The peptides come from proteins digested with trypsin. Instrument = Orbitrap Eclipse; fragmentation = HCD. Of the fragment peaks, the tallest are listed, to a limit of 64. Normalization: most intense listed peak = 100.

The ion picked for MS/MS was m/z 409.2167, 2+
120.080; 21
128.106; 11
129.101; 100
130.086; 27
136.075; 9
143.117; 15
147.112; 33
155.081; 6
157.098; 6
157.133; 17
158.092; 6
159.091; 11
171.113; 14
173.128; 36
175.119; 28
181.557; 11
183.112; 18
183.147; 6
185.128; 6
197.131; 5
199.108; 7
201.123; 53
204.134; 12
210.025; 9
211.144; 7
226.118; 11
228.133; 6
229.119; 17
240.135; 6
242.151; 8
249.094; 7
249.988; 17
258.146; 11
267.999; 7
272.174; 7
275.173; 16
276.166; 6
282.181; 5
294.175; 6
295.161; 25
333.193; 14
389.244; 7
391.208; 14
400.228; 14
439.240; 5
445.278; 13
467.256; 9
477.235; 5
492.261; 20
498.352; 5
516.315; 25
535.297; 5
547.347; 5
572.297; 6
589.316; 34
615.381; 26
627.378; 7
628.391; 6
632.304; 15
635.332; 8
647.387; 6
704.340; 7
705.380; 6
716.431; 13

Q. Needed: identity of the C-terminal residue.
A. R (arginine).

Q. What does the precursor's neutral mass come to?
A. It comes to 816.419 Da, via (m/z − 1.00728) × 2.

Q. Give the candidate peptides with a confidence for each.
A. IDPTLCR
Confidence: 95%

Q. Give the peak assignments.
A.
| m/z | ion |
|---|---|
| 158.092 | y(1)-NH3 |
| 175.119 | y(1) |
| 201.123 | a(2) |
| 229.119 | b(2) |
| 295.161 | y(5) 2+ |
| 391.208 | y(3) |
| 492.261 | y(4) |
| 589.316 | y(5) |
| 704.340 | y(6) |

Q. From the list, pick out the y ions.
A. y1, y3, y4, y5 and y6.

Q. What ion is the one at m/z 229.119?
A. For m/z 229.119, the assignment is b(2): the first 2 residues (ID), charge 1+.